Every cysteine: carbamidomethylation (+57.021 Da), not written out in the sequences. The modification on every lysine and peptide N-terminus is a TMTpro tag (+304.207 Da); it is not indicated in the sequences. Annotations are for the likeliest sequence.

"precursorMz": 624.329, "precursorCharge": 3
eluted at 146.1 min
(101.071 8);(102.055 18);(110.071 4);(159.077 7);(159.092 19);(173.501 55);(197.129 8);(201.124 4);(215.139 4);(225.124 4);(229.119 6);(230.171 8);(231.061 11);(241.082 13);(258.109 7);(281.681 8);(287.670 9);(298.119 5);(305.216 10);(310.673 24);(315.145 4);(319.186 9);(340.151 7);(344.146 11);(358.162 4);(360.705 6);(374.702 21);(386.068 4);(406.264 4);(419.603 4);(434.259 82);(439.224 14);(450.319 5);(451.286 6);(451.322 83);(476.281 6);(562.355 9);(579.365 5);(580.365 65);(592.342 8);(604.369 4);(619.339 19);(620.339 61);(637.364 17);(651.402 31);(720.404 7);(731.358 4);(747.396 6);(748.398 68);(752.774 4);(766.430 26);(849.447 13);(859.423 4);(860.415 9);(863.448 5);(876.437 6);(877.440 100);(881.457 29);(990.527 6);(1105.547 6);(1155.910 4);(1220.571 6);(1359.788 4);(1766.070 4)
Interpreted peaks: y(1)+ at 451.322, y(2)+ at 580.365, y(3)+ at 651.402, y(4)+ at 766.430, y(5)+ at 881.457, b(1)+ at 434.259, b(2)+ at 620.339, b(3)+ at 748.398, b(4)+ at 877.440, b(5)+ at 990.527, b(6)+ at 1105.547, b(7)+ at 1220.571, y(2)-H2O+ at 562.355, y(2)-H2O++ at 281.681, y(5)-H2O+ at 863.448, b(4)-H2O+ at 859.423, b(4)-NH3+ at 860.415, a(1)+ at 406.264, a(2)+ at 592.342, a(3)+ at 720.404, a(4)+ at 849.447, int LD-CO at 201.124, int LD at 229.119, int DD at 231.061, int QE at 258.109, int WQ at 315.145, int ELD-H2O at 340.151, int LDD at 344.146, int ELD at 358.162, immonium Q at 101.071, immonium E at 102.055, immonium W at 159.092, cleaved tag at 305.216
Likeliest peptide: EWQELDDAEK (confidence 0.99)
Modified residues: only the fixed ones | Elemental formula: C70[13C]14H129N15[15N]4O28 | Calculated monoisotopic mass: 1869.9606 Da | Matched intensity: 72% | Cleavages seen: 9 of 9 | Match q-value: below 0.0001 | Protein: 26S proteasome non-ATPase regulatory subunit 2 (Psmd2, Q8VDM4) | Location: 169-178 | Neutral mass: 1869.965 Da | Order not fixed by the main ion series: none

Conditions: Organism: Mus musculus. Cleaved with trypsin. How were the spectra acquired? On Orbitrap Fusion, using HCD.